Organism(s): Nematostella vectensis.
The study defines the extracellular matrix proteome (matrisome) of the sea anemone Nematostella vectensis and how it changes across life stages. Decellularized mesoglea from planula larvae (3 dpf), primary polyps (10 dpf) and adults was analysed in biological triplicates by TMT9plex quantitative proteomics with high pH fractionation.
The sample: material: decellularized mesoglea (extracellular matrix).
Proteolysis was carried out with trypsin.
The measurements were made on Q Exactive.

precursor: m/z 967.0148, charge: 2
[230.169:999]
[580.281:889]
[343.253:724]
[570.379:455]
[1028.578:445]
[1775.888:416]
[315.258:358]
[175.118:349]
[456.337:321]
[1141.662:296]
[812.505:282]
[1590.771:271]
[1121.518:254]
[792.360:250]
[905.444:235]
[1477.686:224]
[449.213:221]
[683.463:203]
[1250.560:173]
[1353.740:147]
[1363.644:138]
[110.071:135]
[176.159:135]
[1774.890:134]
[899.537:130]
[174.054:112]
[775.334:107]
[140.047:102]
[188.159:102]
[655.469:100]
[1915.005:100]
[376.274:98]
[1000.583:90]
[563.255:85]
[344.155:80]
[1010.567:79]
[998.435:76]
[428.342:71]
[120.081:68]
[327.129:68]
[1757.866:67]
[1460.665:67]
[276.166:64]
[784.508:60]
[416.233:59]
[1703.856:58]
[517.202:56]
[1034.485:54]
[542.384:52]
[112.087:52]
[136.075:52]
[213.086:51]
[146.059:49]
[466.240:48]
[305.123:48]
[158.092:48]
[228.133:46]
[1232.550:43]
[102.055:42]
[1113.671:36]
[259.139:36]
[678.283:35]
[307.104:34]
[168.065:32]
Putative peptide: [+229.1629]-LLNLESELPDNW[+3.9949]TR, 90%
PTMs: a TMT 6/10/11-plex tag on the N-terminus and oxidation to kynurenine on W12
Formula: C82[13C]4H138N21[15N]O28
Theoretical neutral mass: 1932.0155 Da
Share of listed intensity explained: 82%
Source protein: START domain-containing protein (NEMVEDRAFT_v1g240754, A7RUB3)
Measured neutral mass: 1932.015 Da
Annotated peaks:
* 175.118 = y1
* 276.166 = y2
* 466.240 = y3
* 580.281 = y4
* 792.360 = y6
* 905.444 = y7
* 1034.485 = y8
* 1121.518 = y9
* 1250.560 = y10
* 1363.644 = y11
* 1477.686 = y12
* 1590.771 = y13
* 343.253 = b1
* 456.337 = b2
* 570.379 = b3
* 683.463 = b4
* 812.505 = b5
* 899.537 = b6
* 1028.578 = b7
* 1141.662 = b8
* 1353.740 = b10
* 158.092 = y1-NH3
* 259.139 = y2-NH3
* 449.213 = y3-NH3
* 563.255 = y4-NH3
* 678.283 = y5-NH3
* 775.334 = y6-NH3
* 1232.550 = y10-H2O
* 1460.665 = y12-NH3
* 1010.567 = b7-H2O
* 315.258 = a1
* 428.342 = a2
* 542.384 = a3
* 655.469 = a4
* 784.508 = a5
* 1000.583 = a7
* 1113.671 = a8
* 213.086 = PD internal
* 228.133 = LN internal
* 305.123 = NW[+3.9949] internal
* 327.129 = PDN internal
* 517.202 = PDNW[+3.9949] internal
* 102.055 = E immonium
* 112.087 = R-NH3 immonium
* 230.169 = cleaved tag